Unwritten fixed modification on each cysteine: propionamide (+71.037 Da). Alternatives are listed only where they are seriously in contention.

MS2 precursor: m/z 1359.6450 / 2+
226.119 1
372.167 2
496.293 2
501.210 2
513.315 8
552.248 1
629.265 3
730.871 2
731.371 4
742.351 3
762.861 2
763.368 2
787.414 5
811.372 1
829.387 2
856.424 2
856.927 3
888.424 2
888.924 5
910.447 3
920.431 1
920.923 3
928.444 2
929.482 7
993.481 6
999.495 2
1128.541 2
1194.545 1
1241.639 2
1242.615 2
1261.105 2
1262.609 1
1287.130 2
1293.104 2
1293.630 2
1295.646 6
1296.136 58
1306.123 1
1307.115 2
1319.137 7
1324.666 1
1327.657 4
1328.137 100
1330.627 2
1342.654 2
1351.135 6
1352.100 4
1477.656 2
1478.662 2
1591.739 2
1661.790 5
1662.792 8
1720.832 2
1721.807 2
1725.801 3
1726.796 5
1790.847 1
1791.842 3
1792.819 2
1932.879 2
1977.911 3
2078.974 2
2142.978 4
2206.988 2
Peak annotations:
- 1662.792: b14-CH4SO M+1
- 513.315: y4
- 929.482: y8-CH4SO
- 993.481: y8
- 1351.135: prec-NH3^2
- 1661.790: b14-CH4SO
- 1726.796: b14 M+1
- 888.924: y15-CH4SO^2 M+1
- 731.371: y12-CH4SO^2 M+1
- 1725.801: b14
- 763.368: y12^2 M+1
- 888.424: y15-CH4SO^2
- 730.871: y12-CH4SO^2
- 496.293: y4-NH3
- 762.861: y12^2
- 920.431: y15^2
- 1194.545: b10
- 811.372: y13-H2O^2
- 552.248: b4
Possible peptides:
1. CTYLVLDEADRM[Oxidation]LDM[Oxidation]GFEPQIR	weak, 60%
2. none of these	weak, 40%
Measured neutral mass: 2717.275 Da

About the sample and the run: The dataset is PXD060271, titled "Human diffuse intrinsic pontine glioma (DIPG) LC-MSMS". Sampled organism(s): Homo sapiens. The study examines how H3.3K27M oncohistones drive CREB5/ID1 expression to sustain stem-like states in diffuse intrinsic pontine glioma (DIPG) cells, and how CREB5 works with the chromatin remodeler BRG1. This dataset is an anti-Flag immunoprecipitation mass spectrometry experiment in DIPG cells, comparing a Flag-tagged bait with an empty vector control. The proteins were cleaved with trypsin. Instrument = Q Exactive HF; fragmentation = HCD.